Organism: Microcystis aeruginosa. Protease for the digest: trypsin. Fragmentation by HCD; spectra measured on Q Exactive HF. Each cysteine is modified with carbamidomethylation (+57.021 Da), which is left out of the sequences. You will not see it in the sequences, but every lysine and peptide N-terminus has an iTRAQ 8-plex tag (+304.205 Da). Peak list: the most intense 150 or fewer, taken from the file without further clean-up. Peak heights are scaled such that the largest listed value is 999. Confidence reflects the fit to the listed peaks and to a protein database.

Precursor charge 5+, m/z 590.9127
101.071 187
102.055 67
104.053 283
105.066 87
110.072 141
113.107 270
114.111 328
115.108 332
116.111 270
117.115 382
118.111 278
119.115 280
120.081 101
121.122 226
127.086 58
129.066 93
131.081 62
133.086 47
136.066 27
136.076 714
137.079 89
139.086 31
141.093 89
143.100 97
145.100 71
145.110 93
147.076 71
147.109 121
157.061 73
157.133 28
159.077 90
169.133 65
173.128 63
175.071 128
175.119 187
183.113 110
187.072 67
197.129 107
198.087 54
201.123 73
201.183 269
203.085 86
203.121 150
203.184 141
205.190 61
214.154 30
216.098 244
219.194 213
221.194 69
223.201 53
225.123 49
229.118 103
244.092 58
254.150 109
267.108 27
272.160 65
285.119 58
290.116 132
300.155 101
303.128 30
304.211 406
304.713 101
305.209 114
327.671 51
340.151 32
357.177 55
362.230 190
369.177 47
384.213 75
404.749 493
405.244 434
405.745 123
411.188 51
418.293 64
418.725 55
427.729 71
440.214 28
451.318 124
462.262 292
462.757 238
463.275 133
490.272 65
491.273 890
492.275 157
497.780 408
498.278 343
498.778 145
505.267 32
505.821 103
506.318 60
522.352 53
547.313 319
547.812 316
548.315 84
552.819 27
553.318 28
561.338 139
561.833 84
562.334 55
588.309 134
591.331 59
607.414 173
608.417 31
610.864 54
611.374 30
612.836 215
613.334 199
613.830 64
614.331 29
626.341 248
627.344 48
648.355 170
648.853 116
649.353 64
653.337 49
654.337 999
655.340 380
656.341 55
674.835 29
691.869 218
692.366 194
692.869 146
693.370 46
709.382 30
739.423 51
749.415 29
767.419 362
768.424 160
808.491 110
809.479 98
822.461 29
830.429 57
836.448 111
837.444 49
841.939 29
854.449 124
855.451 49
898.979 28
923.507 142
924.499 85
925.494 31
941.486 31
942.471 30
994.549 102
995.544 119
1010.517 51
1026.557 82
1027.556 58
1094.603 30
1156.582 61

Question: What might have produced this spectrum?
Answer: GEYLSSSQLDALSAMVADSNKR
Match confidence: 0.99
Alternatives: none close

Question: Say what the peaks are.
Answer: 101.071 -> Q immonium, 102.055 -> E immonium, 104.053 -> M immonium, 113.107 -> reporter ion, 114.111 -> reporter ion, 115.108 -> reporter ion, 116.111 -> reporter ion, 117.115 -> reporter ion, 118.111 -> reporter ion, 119.115 -> reporter ion, 121.122 -> reporter ion, 131.081 -> internal SA-CO, 136.076 -> Y immonium, 137.079 -> Y immonium M+1, 147.076 -> internal SS-CO, 157.061 -> internal SS-H2O, 159.077 -> internal SA, 173.128 -> internal LS-CO, 175.071 -> internal SS, 175.119 -> y1, 183.113 -> internal LS-H2O, 187.072 -> internal DA, 198.087 -> internal SQ-H2O, 201.123 -> internal LS, 203.085 -> internal AM, 216.098 -> internal SQ, 229.118 -> internal LD, 254.150 -> internal ALS-H2O, 272.160 -> internal ALS, 285.119 -> internal SSQ-H2O, 290.116 -> internal SAM, 300.155 -> internal LDA, 303.128 -> internal SSQ, 304.211 -> y2²⁺, 304.713 -> y2²⁺ M+1, 305.209 -> tag ion, 357.177 -> internal QLD, 362.230 -> b1, 404.749 -> y4²⁺, 462.262 -> y5²⁺, 463.275 -> a2, 491.273 -> b2, 492.275 -> b2 M+1, 497.780 -> y6²⁺, 498.278 -> y6²⁺ M+1, 498.778 -> y6²⁺ M+2, 547.313 -> y7²⁺, 547.812 -> y7²⁺ M+1, 548.315 -> y7²⁺ M+2, 607.414 -> y2, 608.417 -> y2 M+1, 612.836 -> y8²⁺, 613.334 -> y8²⁺ M+1, 613.830 -> y8²⁺ M+2, 614.331 -> y8²⁺ M+3, 626.341 -> a3, 627.344 -> a3 M+1, 648.355 -> y9²⁺, 648.853 -> y9²⁺ M+1, 649.353 -> y9²⁺ M+2, 654.337 -> b3, 655.340 -> b3 M+1, 656.341 -> b3 M+2, 691.869 -> y10²⁺, 692.366 -> y10²⁺ M+1, 692.869 -> y10²⁺ M+2, 693.370 -> y10²⁺ M+3, 739.423 -> a4, 749.415 -> b4-H2O, 767.419 -> b4, 768.424 -> b4 M+1, 808.491 -> y4, 836.448 -> b5-H2O, 837.444 -> b5-H2O M+1, 854.449 -> b5, 855.451 -> b5 M+1, 923.507 -> y5, 941.486 -> b6, 994.549 -> y6, 995.544 -> y6 M+1, 1010.517 -> b7-H2O, 1156.582 -> b8

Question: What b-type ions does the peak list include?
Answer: b1, b2, b3, b4, b5, b6 and b8.